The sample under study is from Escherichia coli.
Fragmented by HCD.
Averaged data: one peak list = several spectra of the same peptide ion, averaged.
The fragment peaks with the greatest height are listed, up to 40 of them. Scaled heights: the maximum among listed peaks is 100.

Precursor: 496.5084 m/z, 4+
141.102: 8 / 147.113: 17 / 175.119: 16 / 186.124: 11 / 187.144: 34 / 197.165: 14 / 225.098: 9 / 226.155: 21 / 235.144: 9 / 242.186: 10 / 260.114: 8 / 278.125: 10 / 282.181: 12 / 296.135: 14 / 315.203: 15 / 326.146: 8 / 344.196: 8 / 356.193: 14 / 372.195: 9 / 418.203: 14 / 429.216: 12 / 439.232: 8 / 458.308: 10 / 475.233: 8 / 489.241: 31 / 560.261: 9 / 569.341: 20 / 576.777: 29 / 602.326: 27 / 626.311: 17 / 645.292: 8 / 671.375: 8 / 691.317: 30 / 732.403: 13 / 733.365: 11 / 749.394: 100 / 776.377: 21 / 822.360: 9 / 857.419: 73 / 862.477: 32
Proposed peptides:
  [+57.0215]-IKAAQYVASHPGE[+57.0215]VCPAK	85%
Formula: C87H139N25O26S | Calculated monoisotopic mass: 1982.0044 Da | Backbone bonds with an ion: 6 of 17 | Protein match: Alkyl hydroperoxide reductase C (ahpC, P0AE08) | Location: 152-169 | Order not shown by the fragments: I1-Q5, A8-H10, P11-C15, P16-A17
Identified fragments: b2-H2O++ 141.102, y1 147.113, ASH-H2O internal 278.125, b2-NH3 282.181, ASH internal 296.135, y3 315.203, y8++ 429.216, b5 569.341, y11++ 576.777, y12++ 626.311, b6 732.403, y8 857.419